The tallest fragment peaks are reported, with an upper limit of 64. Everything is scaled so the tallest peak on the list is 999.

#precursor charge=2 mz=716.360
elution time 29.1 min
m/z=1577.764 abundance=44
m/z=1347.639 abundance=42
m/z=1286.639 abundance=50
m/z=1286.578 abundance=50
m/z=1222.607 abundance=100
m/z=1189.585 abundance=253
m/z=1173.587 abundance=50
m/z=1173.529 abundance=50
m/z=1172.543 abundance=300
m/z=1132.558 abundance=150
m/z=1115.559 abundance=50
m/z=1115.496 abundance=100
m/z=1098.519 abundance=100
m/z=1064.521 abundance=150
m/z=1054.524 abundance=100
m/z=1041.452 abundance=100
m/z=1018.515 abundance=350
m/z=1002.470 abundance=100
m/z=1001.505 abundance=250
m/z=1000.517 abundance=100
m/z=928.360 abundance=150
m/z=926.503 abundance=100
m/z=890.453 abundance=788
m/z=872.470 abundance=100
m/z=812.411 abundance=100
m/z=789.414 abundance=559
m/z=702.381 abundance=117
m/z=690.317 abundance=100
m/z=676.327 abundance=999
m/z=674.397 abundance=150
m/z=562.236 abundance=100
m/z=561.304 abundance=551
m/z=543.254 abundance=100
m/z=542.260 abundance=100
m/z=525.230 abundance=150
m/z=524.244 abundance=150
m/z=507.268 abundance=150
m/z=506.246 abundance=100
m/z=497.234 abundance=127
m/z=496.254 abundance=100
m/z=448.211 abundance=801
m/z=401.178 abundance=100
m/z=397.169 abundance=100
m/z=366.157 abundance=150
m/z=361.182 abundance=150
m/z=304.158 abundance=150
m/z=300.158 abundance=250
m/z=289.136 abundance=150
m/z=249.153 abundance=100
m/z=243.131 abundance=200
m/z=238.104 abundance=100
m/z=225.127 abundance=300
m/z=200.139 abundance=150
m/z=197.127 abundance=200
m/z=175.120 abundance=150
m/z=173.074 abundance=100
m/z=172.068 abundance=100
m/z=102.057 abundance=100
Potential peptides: {"(+42.01)-SLGNQTLDISGER": "firm, 99%"}
PTMs: acetylation on the N-terminus; Formula: C58H98N18O24; Matched intensity: 66%; Bonds covered: 11 of 12; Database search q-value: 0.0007; Taxon: Cicer arietinum; Stretches of unproven order: S1-L2
Matched peaks:
* 175.120 = y1
* 304.158 = y2
* 361.182 = y3
* 448.211 = y4
* 561.304 = y5
* 676.327 = y6
* 789.414 = y7
* 890.453 = y8
* 1018.515 = y9
* 1132.558 = y10
* 1189.585 = y11
* 243.131 = b2
* 300.158 = b3
* 542.260 = b5
* 1000.517 = y9-H2O
* 1001.505 = y9-NH3
* 1172.543 = y11-NH3
* 225.127 = b2-H2O
* 397.169 = b4-NH3
* 524.244 = b5-H2O
* 525.230 = b5-NH3
* 1054.524 = b10-NH3
* 401.178 = internal GNQT

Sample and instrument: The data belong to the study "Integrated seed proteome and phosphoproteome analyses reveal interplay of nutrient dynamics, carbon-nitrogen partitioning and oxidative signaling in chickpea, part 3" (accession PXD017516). This one is from Cicer arietinum. For digestion, trypsin was used. MS used: TripleTOF 6600.